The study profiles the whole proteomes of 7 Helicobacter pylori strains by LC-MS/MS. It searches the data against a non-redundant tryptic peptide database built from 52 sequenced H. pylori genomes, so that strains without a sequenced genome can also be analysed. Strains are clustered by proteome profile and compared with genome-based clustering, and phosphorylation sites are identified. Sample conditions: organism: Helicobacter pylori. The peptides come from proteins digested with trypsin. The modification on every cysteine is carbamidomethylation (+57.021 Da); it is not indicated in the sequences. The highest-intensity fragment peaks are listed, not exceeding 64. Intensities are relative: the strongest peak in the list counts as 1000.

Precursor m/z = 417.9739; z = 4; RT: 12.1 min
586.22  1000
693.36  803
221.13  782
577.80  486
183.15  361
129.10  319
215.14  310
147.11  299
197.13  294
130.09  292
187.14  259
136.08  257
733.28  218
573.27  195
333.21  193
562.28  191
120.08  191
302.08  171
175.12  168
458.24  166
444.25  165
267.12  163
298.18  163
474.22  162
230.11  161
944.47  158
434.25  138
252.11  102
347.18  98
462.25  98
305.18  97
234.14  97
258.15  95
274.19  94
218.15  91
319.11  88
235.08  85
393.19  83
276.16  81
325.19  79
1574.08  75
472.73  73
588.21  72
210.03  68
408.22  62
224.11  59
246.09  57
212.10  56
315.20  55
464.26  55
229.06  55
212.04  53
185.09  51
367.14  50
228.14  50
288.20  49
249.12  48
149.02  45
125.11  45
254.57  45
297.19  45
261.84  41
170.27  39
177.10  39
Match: LTTQAPINHPYQSAK
ID confidence: 60%
Could also be: LTAQTPINHPYQSAK, probability 35%
Different peptides fit this precursor.
Matched peaks (top candidate): 147.11 (y1), 218.15 (y2), 305.18 (y3), 693.36 (y6), 347.18 (y6²⁺), 472.73 (y8²⁺), 577.80 (y10²⁺), 215.14 (b2), 444.25 (b4), 129.10 (y1-H2O), 130.09 (y1-NH3), 197.13 (b2-H2O), 298.18 (b3-H2O), 187.14 (a2), 325.19 (internal-PIN), 462.25 (internal-PINH), 136.08 (imm. Y)